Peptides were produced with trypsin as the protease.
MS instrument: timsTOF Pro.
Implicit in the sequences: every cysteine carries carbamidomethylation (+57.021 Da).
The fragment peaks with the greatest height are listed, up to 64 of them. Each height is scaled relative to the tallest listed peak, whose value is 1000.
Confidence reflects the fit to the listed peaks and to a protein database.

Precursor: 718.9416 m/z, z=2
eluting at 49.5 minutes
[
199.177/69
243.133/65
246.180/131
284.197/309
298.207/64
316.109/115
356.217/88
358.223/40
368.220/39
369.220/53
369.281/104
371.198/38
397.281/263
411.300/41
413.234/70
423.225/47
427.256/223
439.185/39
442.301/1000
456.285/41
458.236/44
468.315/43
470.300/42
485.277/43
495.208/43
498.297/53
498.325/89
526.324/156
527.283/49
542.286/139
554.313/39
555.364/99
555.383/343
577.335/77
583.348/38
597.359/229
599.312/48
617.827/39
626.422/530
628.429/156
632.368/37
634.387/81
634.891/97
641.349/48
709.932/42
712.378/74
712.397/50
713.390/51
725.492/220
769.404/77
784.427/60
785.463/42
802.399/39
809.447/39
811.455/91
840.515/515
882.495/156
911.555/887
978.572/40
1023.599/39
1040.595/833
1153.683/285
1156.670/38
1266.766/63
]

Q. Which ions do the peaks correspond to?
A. y2 +VK (246.180), y4 +PV (442.301), y5 +L (555.383), y6 +A (626.422), y7 +V (725.492), y8 +D (840.515), y9 +A (911.555), y9²⁺ (456.285), y10 +E (1040.595), y11 +L (1153.683), y11²⁺ (577.335), y12 +L (1266.766), b3 +VAL (284.197), b4 +L (397.281), b5 +E (526.324), b6 +A (597.359), b7 +D (712.397), b8 +V (811.455), b9 +A (882.495), a5 (498.325), precursor-H2O²⁺ (709.932), int(LE) (243.133), int(LLE) (356.217), int(ALLE) (427.256)

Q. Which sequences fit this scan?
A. VALLEADVALPVVK
Chance of being right: 0.99

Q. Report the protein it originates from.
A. Signal recognition particle protein (srp, A0A0H3CCF4), residues 36 to 49.

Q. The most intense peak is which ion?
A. m/z 442.301: y4, the last 4 residues (PVVK), charge 1+.

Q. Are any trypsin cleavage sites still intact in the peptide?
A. No missed sites.